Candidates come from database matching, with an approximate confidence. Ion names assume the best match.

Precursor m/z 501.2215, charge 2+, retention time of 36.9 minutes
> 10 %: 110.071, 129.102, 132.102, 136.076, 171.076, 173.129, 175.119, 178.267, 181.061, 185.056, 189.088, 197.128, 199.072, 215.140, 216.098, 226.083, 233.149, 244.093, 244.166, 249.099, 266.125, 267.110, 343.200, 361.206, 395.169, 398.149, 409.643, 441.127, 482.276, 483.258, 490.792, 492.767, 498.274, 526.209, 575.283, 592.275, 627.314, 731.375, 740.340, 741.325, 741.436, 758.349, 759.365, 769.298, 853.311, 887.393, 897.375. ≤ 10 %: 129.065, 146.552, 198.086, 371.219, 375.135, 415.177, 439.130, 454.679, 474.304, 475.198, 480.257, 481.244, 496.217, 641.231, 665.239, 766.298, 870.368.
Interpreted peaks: 132.102: y1 +L, 233.149: y2 +T, 361.206: y3 +Q, 498.274: y4 +H, 627.314: y5 +E, 758.349: y6 +M, 887.393: y7 +E, 244.093: b2 +NE, 375.135: b3 +M, 641.231: b5 +EH, 769.298: b6 +Q, 215.140: y2-H2O, 343.200: y3-H2O, 480.257: y4-H2O, 481.244: y4-NH3, 740.340: y6-H2O, 741.325: y6-NH3, 870.368: y7-NH3, 226.083: b2-H2O, 853.311: b7-NH3, 216.098: a2, 395.169: int. EHQ, 398.149: int. MEH, 496.217: int. EHQT, 526.209: int. MEHQ, 110.071: imm. H
Match: NEMEHQTL
ID confidence: 0.99
Modified residues: none | Matched intensity: 45% | Bonds covered: 7 of 7 | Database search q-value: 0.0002 | Protein match: N(6)-adenine-specific methyltransferase METTL4 (METTL4, Q8N3J2) | Position in protein: 212-219 | Species: Homo sapiens | Order not shown by the fragments: none

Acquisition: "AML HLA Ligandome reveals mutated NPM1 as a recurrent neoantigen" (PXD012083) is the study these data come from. The sample comes from Homo sapiens. Recorded for this sample: clinical group: acute myeloid leukemia; extract: HLA-bound peptides (immunoprecipitation). Keep in mind that nobody digested this sample with a protease before measuring it. Which fragmentation method? HCD.